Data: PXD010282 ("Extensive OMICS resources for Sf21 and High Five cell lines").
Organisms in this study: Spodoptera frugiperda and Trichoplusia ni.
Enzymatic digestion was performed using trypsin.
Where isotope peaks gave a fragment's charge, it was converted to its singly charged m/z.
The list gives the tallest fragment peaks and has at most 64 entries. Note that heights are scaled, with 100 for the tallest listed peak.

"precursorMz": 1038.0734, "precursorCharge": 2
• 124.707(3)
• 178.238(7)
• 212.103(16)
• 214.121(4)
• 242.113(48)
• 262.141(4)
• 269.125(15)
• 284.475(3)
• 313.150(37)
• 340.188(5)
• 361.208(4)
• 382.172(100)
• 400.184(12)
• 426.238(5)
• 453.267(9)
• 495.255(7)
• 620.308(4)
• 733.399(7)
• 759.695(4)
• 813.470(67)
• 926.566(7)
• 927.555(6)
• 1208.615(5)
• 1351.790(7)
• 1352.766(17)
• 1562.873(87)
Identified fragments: [(212.103, "internal-PN"), (214.121, "a2"), (242.113, "b2"), (262.141, "y2"), (313.150, "b3"), (340.188, "internal-PLE"), (361.208, "y3"), (382.172, "b4-H2O"), (400.184, "b4"), (426.238, "internal-PNTL"), (495.255, "b5-H2O"), (813.470, "y7"), (926.566, "y8"), (1351.790, "y12"), (1562.873, "y14")]
Candidate peptides:
#1 [Acetyl]-AQASLPNPNTLLPLELVDK, probability 99%
Mass error: +0.6 ppm
Matched intensity: 84%
Taxon: Trichoplusia ni
Order not fixed by the main ion series: A1-Q2, P6-N7, P8-L11, P13-L16, D18-K19